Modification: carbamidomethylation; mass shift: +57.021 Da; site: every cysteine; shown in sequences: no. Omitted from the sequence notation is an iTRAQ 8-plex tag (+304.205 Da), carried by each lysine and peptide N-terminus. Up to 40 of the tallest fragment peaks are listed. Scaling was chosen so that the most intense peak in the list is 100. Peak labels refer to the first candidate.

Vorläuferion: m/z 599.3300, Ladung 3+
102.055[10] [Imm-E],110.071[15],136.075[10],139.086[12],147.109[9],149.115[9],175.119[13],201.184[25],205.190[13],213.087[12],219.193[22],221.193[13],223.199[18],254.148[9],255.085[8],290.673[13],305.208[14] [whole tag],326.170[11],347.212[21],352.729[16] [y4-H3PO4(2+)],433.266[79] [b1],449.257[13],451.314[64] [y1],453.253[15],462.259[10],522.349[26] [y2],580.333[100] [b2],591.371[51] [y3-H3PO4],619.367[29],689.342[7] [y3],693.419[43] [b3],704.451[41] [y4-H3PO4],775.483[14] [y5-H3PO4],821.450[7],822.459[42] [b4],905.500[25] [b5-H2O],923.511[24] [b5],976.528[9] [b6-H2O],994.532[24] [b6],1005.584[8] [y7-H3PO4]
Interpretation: QFLETALS[Phospho]AK (99%)
Molecular formula: C64[13C]14H131N18[15N]2O25P; Calculated monoisotopic mass: 1794.9742 Da; Share of listed intensity explained: 66%; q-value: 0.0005; Organism: Phaeodactylum tricornutum; Observed mass: 1794.968 Da; Order not fixed by the main ion series: none

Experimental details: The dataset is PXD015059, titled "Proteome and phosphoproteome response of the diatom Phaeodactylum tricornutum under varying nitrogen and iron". This sample is of Phaeodactylum tricornutum origin. Sample conditions: material: cells. Digestion: trypsin. The instrument used was LTQ Orbitrap Velos.